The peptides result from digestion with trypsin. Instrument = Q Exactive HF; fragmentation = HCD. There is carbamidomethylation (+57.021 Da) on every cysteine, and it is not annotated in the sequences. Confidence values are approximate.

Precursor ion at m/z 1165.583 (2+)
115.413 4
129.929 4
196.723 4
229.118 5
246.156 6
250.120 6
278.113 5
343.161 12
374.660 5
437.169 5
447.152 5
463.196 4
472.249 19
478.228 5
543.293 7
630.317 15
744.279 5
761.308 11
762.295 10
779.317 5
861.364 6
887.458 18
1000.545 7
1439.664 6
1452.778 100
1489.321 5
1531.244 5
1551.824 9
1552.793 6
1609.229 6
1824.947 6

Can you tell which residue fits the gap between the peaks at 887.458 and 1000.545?
The match is leucine or isoleucine (L/I): gap 113.087, residue mass 113.084.

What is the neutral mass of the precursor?
By the relation M = (m/z − 1.00728) × 2, M is 2329.151 Da.

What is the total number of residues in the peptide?
A total of 22 residues.

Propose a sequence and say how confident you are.
VENYGSEVPLNQIGTVSAPEAR - secure

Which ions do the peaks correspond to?
ion	m/z
b2	229.118
y2	246.156
internal-NY-CO	250.120
internal-NY	278.113
b3	343.161
internal-YGSE	437.169
y4	472.249
y5	543.293
y6	630.317
b7-H2O	761.308
b7-NH3	762.295
b7	779.317
b8-NH3	861.364
y9	887.458
y10	1000.545
y14	1452.778
y15	1551.824
y18	1824.947

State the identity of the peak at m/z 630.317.
That's y6 at m/z 630.317, in other words the last 6 residues (SAPEAR), charge 1+.

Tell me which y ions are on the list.
y2, y4, y5, y6, y9, y10, y14, y15 and y18.

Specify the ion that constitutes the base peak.
m/z: 1452.778 | Ion: y14 | Description: the last 14 residues (PLNQIGTVSAPEAR), charge 1+

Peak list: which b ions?
b2, b3 and b7.